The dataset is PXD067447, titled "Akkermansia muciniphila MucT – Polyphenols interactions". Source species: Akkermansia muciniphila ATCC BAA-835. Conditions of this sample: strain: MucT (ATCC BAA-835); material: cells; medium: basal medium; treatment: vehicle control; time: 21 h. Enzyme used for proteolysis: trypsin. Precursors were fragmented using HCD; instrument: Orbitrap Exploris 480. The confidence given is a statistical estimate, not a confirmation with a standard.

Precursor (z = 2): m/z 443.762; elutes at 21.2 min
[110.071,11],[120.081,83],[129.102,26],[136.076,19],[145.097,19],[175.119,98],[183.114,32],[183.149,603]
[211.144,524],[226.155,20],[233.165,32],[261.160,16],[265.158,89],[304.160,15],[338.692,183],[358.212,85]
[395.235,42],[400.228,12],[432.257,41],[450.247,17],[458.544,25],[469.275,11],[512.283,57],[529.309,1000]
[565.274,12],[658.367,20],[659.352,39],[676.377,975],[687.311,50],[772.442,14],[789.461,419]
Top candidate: PLFPKER (0.99)
Calculated mass: 885.5072 Da
Explained intensity: 95%
Bond coverage: 6 of 6
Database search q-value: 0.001
Protein match: Transcription termination factor Rho (rho, B2UR37)
Position in protein: 197-203
Taxon: Akkermansia muciniphila
Precursor neutral mass: 885.509 Da
Termini: one end was not made by the enzyme
Order taken from the database: none
Fragment annotation:
| m/z | ion |
|---|---|
| 120.081 | Imm-F |
| 175.119 | y1 |
| 183.149 | a2 |
| 211.144 | b2 |
| 226.155 | PK internal |
| 233.165 | LF-CO internal |
| 261.160 | LF internal |
| 265.158 | y4²⁺ |
| 304.160 | y2 |
| 338.692 | y5²⁺ |
| 358.212 | b3 |
| 395.235 | y6²⁺ |
| 432.257 | y3 |
| 512.283 | y4-NH3 |
| 529.309 | y4 |
| 658.367 | y5-H2O |
| 659.352 | y5-NH3 |
| 676.377 | y5 |
| 772.442 | y6-NH3 |
| 789.461 | y6 |